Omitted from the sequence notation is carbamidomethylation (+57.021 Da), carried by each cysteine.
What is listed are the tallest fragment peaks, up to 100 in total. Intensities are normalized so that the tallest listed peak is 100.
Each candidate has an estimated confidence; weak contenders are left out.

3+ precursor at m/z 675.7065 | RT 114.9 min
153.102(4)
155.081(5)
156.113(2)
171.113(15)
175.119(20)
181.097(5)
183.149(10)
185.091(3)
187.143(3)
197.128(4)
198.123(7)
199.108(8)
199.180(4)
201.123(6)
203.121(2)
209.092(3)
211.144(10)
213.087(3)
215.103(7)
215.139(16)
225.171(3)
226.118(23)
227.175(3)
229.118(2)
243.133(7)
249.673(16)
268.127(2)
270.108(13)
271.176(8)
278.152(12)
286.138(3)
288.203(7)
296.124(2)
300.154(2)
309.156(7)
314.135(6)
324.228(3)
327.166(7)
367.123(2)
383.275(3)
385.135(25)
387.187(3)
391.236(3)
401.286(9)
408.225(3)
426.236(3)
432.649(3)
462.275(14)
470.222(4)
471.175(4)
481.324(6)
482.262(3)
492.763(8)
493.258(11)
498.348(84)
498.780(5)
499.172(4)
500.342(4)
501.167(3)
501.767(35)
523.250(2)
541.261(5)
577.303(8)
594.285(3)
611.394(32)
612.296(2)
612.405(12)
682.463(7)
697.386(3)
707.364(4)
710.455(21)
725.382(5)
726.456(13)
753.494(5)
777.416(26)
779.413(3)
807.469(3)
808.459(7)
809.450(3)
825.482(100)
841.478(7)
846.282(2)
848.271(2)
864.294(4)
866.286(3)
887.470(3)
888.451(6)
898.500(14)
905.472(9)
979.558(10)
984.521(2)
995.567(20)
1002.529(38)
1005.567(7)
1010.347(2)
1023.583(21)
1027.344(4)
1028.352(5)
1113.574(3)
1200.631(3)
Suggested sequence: RLLDIVDPTPQTVDALMK (0.99)
Modifications: none | Explained intensity: 54% | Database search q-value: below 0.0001 | Species: Ruegeria pomeroyi | Neutral mass: 2024.098 Da | Stretches of unproven order: R1-L3, D4-I5, P8-T9, T12-V13, M17-K18
Ion assignments: 278.152 = y(2) +MK, 391.236 = y(3) +L, 462.275 = y(4) +A, 577.303 = y(5) +D, 777.416 = y(7) +TV, 905.472 = y(8) +Q, 1002.529 = y(9) +P, 501.767 = y(9)++, 1200.631 = y(11) +PT, 383.275 = b(3) +RLL, 611.394 = b(5) +DI, 710.455 = b(6) +V, 825.482 = b(7) +D, 1023.583 = b(9) +PT, 887.470 = y(8)-H2O, 888.451 = y(8)-NH3, 984.521 = y(9)-H2O, 492.763 = y(9)-H2O++, 493.258 = y(9)-NH3++, 807.469 = b(7)-H2O, 808.459 = b(7)-NH3, 1005.567 = b(9)-H2O, 682.463 = a(6), 171.113 = PT-CO internal, 181.097 = PT-H2O internal, 185.091 = DP-CO internal, 198.123 = PQ-CO internal, 199.108 = PT internal, 199.180 = LL-CO internal, 201.123 = TV internal, 213.087 = DP internal, 215.103 = VD internal, 226.118 = PQ internal, 227.175 = LL internal, 229.118 = LD internal, 286.138 = VDA internal, 296.124 = DPT-H2O internal, 300.154 = DAL internal, 309.156 = TPQ-H2O internal, 314.135 = DPT internal, 327.166 = TPQ internal, 387.187 = TVDA internal, 426.236 = PQTV internal, 541.261 = PQTVD internal, 612.296 = PQTVDA internal

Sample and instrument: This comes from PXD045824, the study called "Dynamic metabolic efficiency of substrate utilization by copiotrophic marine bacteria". Species listed for the study: Alteromonas macleodii and Ruegeria pomeroyi DSS-3. Recorded for this sample: strain: DSS-3; material: cells; medium: acetate. Peptides were produced with trypsin as the protease. Acquired on Orbitrap Fusion.